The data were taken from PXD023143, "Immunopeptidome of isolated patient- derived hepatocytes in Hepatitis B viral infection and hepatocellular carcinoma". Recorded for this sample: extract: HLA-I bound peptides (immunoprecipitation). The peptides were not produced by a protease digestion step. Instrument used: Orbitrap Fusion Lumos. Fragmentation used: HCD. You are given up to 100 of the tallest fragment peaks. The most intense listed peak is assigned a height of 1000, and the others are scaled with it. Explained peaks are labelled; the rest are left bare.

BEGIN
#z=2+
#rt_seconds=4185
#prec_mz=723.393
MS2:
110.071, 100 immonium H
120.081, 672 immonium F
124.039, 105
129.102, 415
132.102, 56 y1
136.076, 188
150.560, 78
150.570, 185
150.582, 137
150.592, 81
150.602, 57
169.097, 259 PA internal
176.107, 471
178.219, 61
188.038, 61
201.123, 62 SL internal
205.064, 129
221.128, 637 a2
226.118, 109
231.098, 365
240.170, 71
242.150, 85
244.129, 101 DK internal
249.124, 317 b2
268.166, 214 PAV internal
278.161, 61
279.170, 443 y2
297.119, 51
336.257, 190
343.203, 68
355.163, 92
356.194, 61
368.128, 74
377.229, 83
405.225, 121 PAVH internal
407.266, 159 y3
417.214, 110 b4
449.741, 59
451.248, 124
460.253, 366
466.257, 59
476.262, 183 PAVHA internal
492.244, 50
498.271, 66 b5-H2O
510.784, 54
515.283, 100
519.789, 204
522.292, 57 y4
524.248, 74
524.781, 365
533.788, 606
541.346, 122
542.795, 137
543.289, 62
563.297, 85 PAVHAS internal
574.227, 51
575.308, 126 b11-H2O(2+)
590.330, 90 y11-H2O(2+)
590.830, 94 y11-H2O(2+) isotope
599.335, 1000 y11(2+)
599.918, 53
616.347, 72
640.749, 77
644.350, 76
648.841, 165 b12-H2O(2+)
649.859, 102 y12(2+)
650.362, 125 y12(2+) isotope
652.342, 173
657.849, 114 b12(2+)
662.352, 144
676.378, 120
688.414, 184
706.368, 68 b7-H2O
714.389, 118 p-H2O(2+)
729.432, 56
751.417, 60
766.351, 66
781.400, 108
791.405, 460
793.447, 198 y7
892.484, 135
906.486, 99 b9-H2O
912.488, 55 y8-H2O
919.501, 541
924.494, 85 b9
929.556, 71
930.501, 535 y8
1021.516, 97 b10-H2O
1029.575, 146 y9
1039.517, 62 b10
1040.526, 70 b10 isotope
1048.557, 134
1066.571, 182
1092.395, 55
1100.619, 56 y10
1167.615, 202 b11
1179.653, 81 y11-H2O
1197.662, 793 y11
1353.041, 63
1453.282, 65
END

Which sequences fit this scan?
FTPAVHASLDKFL (99%)